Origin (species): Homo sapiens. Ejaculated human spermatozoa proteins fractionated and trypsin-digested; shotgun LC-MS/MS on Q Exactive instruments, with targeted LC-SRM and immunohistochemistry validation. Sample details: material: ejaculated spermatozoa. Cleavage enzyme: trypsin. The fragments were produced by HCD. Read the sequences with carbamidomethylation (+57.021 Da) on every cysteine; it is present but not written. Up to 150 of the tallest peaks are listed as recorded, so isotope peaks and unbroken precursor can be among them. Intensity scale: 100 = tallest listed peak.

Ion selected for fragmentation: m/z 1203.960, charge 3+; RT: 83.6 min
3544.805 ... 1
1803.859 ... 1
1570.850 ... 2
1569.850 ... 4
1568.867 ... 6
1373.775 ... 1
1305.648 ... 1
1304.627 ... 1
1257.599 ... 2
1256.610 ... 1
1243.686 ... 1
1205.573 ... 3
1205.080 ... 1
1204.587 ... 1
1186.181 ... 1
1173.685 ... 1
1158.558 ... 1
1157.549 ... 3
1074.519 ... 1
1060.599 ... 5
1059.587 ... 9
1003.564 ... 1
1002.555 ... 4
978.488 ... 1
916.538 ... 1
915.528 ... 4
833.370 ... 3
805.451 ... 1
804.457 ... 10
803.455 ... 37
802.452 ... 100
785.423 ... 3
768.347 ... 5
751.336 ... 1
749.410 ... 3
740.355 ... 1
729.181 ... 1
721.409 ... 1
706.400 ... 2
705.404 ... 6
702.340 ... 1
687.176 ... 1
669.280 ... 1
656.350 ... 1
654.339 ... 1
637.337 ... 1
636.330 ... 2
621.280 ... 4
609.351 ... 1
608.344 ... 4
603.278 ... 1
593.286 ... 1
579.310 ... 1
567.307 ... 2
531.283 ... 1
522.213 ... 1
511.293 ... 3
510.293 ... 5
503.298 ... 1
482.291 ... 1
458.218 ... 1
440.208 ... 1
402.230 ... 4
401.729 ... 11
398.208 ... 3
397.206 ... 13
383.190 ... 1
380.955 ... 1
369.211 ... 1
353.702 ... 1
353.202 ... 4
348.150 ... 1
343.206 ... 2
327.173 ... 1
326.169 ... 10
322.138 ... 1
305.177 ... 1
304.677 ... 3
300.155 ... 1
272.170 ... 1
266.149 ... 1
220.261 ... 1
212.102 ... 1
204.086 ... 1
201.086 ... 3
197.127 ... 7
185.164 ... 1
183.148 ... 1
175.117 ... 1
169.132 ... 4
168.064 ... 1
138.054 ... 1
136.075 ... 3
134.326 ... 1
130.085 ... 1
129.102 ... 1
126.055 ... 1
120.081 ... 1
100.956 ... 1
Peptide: AEVTGYFPLGTWYDLQTVPVEALGSLPPPPAAPR
Assignment confidence: high
Could also be: none found
PTMs: none | Molecular formula: C170H253N39O48 | Explained intensity: 80% | Cleavages seen: 17 of 33 | Taxon: Homo sapiens | Neutral mass: 3608.858 Da | Order not fixed by the main ion series: A1-E2, T4-G5, P8-L9, G10-V18, P19-E21, A22-L23, P29-A31
Ion assignments: 120.081 [F immonium]; 136.075 [Y immonium]; 169.132 [internal VP-CO]; 175.117 [y1]; 197.127 [internal VP]; 201.086 [b2]; 266.149 [internal PPA]; 272.170 [y2]; 300.155 [b3]; 304.677 [y6++]; 305.177 [y6++ isotope]; 322.138 [internal TGY]; 326.169 [internal PVE]; 327.173 [internal PVE isotope]; 343.206 [y3]; 353.202 [y7++]; 353.702 [y7++ isotope]; 369.211 [internal PLGT]; 383.190 [b4-H2O]; 397.206 [internal PVEA]; 398.208 [internal PVEA isotope]; 401.729 [y8++]; 402.230 [y8++ isotope]; 440.208 [b5-H2O]; 458.218 [b5]; 567.307 [internal PVEALG]; 593.286 [a6]; 603.278 [b6-H2O]; 608.344 [y6]; 609.351 [y6 isotope]; 621.280 [b6]; 705.404 [y7]; 740.355 [a7]; 768.347 [b7]; 785.423 [y8-NH3]; 802.452 [y8]; 803.455 [y8 isotope]; 804.457 [y8 2nd isotope]; 915.528 [y9]; 916.538 [y9 isotope]; 978.488 [b9]; 1002.555 [y10]; 1003.564 [y10 isotope]; 1059.587 [y11]; 1060.599 [y11 isotope]; 1243.686 [y13]; 1304.627 [b12-H2O]; 1568.867 [y16]